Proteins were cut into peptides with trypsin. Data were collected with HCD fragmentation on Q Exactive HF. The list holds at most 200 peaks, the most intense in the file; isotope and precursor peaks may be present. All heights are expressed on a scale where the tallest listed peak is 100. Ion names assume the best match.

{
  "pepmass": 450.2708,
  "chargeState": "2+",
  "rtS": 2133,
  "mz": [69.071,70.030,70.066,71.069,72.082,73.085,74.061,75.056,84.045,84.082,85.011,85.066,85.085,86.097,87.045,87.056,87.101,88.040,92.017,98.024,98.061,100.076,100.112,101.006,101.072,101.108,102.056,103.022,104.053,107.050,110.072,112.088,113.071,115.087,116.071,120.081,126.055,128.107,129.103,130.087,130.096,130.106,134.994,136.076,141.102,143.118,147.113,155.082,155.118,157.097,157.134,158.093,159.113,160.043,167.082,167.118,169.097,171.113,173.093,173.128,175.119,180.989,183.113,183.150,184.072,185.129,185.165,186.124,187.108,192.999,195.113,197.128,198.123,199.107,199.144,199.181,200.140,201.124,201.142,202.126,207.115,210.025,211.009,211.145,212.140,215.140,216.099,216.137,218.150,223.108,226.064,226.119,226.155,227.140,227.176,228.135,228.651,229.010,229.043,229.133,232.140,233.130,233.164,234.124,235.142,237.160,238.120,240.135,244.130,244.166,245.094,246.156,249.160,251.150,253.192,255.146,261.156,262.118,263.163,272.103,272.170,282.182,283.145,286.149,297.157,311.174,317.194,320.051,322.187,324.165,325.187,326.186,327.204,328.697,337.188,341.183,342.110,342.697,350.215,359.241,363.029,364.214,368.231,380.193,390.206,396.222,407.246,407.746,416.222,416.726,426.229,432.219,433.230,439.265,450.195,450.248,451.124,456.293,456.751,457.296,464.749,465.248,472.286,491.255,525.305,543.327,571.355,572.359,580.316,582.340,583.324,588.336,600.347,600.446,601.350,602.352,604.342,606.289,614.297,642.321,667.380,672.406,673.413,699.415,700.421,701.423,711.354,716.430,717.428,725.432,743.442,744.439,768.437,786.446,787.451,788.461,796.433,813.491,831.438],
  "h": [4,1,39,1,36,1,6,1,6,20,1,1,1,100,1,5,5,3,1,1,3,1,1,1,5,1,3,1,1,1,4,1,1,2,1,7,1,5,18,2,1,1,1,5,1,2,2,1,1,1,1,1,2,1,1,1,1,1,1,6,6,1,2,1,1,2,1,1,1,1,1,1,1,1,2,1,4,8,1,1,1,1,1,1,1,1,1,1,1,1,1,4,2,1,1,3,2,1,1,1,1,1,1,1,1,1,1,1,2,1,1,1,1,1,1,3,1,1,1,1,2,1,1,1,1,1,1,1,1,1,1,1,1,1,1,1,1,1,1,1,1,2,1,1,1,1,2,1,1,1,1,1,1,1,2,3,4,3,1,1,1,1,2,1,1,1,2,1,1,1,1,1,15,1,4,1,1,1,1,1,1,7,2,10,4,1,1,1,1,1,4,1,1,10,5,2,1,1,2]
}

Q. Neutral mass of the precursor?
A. Subtract 1.00728 from the m/z and multiply the result by 2: 898.527 Da.

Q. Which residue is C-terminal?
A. Residue: arginine (R).

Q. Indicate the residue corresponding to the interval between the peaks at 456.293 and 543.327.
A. The gap amounts to 87.034; the matching residue is serine (S) at residue mass 87.032.

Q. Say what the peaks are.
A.
175.119: y1
246.156: y2
359.241: y3
456.293: y4
228.651: y4^2
543.327: y5
272.170: y5^2
600.347: y6
699.415: y7
350.215: y7^2
786.446: y8
201.124: b2
158.093: y1-NH3
439.265: y4-NH3
263.163: y5-H2O^2
582.340: y6-H2O
583.324: y6-NH3
768.437: y8-H2O
183.113: b2-H2O
282.182: b3-H2O
173.128: a2
129.103: int(VG-CO)
157.097: int(VG)
157.134: int(LA-CO)
159.113: int(SV-CO)
169.097: int(SV-H2O)
183.150: int(PL-CO)
185.129: int(LA)
187.108: int(SV)
211.145: int(PL)
226.119: int(SVG-H2O)
244.130: int(SVG)
341.183: int(VGSP)
70.066: immonium P
72.082: immonium V
86.097: immonium L/I
112.088: immonium R-NH3
71.069: immonium P iso1
73.085: immonium V iso1
87.101: immonium L/I iso1
130.106: int(VG-CO) iso1
202.126: b2 iso1
457.296: y4 iso1
601.350: y6 iso1
602.352: y6 iso2
700.421: y7 iso1
701.423: y7 iso2
787.451: y8 iso1
788.461: y8 iso2

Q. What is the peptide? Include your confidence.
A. ISVGSPLAR
Est. probability: 99%

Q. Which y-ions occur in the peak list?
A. y1, y2, y3, y4, y5, y6, y7 and y8.

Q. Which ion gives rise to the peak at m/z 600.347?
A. The peak at m/z 600.347 is y6: the last 6 residues (GSPLAR), charge 1+.